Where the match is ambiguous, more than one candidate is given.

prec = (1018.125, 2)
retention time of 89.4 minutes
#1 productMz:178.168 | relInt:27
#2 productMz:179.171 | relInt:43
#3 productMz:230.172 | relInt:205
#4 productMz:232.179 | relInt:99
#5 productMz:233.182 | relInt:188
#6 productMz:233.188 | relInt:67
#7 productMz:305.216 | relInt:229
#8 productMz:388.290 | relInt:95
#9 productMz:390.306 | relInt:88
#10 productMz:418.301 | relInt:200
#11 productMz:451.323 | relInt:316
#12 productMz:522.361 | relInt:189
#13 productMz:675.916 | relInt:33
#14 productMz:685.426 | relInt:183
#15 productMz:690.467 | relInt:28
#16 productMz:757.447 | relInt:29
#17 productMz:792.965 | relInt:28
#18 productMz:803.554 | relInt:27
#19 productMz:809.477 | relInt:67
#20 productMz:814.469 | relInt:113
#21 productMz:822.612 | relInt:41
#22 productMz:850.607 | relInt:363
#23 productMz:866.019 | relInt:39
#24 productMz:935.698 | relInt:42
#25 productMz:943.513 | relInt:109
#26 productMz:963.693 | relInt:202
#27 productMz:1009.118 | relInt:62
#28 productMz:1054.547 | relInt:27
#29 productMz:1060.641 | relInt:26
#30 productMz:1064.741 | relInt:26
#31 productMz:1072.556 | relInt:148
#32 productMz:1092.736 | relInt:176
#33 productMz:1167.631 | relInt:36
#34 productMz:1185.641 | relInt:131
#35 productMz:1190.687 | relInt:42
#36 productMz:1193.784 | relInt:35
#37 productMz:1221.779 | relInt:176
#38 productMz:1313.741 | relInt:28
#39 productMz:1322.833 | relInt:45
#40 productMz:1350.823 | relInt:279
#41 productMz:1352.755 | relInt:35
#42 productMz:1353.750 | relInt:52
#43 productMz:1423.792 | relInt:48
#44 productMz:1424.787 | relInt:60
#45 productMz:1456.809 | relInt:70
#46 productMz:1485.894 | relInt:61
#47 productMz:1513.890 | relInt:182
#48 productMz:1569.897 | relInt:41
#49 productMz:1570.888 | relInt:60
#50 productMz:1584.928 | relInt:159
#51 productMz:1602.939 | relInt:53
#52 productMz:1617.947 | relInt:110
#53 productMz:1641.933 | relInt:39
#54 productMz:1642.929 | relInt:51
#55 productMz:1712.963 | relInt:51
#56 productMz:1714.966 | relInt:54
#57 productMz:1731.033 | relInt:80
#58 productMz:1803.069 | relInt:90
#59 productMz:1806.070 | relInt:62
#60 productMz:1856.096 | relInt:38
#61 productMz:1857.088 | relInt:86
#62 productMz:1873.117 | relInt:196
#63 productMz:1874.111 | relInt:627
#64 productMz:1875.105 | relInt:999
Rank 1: (+304.21)-IK(+304.21)IEEEYAK(+304.21) (confidence 99%)
Modifications: a TMTpro tag on the N-terminus, a TMTpro tag on K2 and a TMTpro tag on K9; Calculated mass: 2034.2183 Da; Backbone bonds with an ion: 8 of 8; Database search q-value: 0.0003; Protein match: Growth arrest-specific protein 7 (Gas7, Q60780); Location: 190-198; Species: Mus musculus; Neutral mass: 2034.235 Da; Stretches of unproven order: none
Interpreted peaks: y1 at 451.323, y2 at 522.361, y3 at 685.426, y4 at 814.469, y5 at 943.513, y6 at 1072.556, y7 at 1185.641, y8 at 1617.947, y8²⁺ at 809.477, b1 at 418.301, b2 at 850.607, b3 at 963.693, b4 at 1092.736, b5 at 1221.779, b6 at 1350.823, b6²⁺ at 675.916, b7 at 1513.890, b7²⁺ at 757.447, b8 at 1584.928, b8²⁺ at 792.965, y6-H2O at 1054.547, y7-H2O at 1167.631, a1 at 390.306, a2 at 822.612, a3 at 935.698, a4 at 1064.741, a5 at 1193.784, a6 at 1322.833, a7 at 1485.894, prec-H2O²⁺ at 1009.118, whole tag at 305.216

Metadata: This sample is of Mus musculus origin. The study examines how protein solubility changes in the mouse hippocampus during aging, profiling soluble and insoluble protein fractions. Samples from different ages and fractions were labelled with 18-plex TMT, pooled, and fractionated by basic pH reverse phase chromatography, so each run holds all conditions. Experimental condition: run type: fraction series; material: hippocampus; fraction: 1. Digestion protease: trypsin. Spectra were acquired by HCD fragmentation; the instrument was Orbitrap Exploris 480.